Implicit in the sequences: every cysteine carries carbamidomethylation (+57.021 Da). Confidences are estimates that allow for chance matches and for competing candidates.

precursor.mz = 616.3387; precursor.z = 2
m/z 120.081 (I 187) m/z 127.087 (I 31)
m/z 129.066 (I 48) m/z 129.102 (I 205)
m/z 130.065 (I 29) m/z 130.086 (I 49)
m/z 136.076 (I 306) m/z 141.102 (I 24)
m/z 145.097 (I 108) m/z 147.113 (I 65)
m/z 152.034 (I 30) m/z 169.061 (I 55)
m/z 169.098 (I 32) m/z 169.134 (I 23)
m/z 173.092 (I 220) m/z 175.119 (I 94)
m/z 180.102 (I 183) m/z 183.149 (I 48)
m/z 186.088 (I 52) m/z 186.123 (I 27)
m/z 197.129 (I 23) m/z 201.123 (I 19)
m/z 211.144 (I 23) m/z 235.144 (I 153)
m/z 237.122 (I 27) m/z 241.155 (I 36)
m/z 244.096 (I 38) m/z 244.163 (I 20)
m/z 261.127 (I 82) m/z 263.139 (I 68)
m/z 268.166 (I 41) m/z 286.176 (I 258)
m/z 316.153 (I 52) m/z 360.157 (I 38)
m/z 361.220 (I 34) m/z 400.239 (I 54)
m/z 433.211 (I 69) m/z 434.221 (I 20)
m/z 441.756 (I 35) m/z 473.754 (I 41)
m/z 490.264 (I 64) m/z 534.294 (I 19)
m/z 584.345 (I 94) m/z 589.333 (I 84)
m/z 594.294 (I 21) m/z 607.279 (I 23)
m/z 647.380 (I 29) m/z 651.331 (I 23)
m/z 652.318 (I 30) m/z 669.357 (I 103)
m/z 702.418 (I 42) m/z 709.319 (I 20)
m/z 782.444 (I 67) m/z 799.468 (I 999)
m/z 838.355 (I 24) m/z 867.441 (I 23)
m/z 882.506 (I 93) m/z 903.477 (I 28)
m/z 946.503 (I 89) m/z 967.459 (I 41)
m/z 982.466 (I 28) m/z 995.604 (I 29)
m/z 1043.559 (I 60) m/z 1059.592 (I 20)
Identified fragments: 145.097 a2; 173.092 b2; 175.119 y1; 183.149 int PI-CO; 211.144 int PI; 261.127 int LM(ox); 268.166 b3-H2O; 286.176 b3; 316.153 int VES; 361.220 y3; 400.239 y7++; 433.211 b4; 441.756 y8-CH4SO++; 473.754 y8++; 490.264 y4; 584.345 p-CH4SO++; 589.333 y5; 702.418 y6; 782.444 y7-NH3; 799.468 y7; 882.506 y8-CH4SO; 946.503 y8; 1059.592 y9
Peptide matches:
1) TALM(ox)PIVESVR (99%)
Mods: oxidation on M4; Calculated monoisotopic mass: 1230.6642 Da; Mass error: -1.1 ppm; Intensity explained: 54%; Cleavages seen: 8 of 10; Source protein: Apolipoprotein A-I (LOC127362115, A0A8P4GDQ8); Location: 181-191; Protein's organism: Dicentrarchus labrax; Observed mass: 1230.663 Da

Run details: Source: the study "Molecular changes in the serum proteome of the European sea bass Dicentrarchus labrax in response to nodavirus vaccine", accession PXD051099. Sample origin: Dicentrarchus labrax. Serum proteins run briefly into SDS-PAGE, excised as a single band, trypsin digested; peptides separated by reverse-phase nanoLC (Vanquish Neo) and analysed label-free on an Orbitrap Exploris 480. Recorded for this sample: material: blood serum. Protein cleavage by trypsin. Acquisition was done on Orbitrap Exploris 480.